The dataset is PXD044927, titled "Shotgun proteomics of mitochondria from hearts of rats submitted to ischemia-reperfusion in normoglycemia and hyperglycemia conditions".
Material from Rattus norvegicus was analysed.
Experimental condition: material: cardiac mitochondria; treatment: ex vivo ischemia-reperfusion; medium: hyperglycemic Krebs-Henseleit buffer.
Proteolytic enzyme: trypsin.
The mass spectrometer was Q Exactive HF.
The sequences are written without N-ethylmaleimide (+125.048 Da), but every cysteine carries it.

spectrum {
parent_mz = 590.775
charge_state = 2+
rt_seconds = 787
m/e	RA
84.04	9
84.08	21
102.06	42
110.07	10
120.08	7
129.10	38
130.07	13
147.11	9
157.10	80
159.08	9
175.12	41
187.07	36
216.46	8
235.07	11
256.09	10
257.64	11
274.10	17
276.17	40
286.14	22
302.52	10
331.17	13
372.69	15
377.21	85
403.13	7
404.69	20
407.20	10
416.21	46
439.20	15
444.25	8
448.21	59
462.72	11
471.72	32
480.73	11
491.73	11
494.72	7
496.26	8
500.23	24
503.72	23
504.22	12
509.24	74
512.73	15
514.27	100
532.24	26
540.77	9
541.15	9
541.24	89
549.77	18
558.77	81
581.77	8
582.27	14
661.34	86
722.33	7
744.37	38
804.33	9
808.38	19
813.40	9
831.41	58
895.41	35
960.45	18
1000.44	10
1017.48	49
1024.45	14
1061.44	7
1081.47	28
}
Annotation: 84.04 imm E-H2O, 102.06 imm E, 110.07 imm H, 120.08 imm F, 129.10 a2, 157.10 b2, 159.08 GE-CO internal, 175.12 y1, 187.07 GE internal, 235.07 SM[+15.9949] internal, 256.09 GES-H2O internal, 274.10 GES internal, 276.17 y2, 286.14 b3, 331.17 y5++, 372.69 y6-CH4SO++, 377.21 y3, 404.69 y6++, 416.21 y7-CH4SO++, 439.20 y7-H2O++, 448.21 y7++, 480.73 y8-CH4SO++, 494.72 b9-H2O++, 504.22 y8-NH3++, 509.24 y9-CH4SO++, 512.73 y8++, 514.27 y4, 532.24 y9-H2O++, 541.24 y9++, 558.77 p-CH4SO++, 581.77 p-H2O++, 661.34 y5, 744.37 y6-CH4SO, 804.33 b7, 808.38 y6, 831.41 y7-CH4SO, 895.41 y7, 960.45 y8-CH4SO, 1017.48 y9-CH4SO, 1024.45 y8, 1081.47 y9
What it could be:
1. VGESM[+15.9949]FHTTR 99%
Modified residues: oxidation on M5
Calculated monoisotopic mass: 1179.5343 Da
Share of listed intensity explained: 83%
Cleavages seen: 9 of 9
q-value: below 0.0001
Observed mass: 1179.535 Da
Order not fixed by the main ion series: none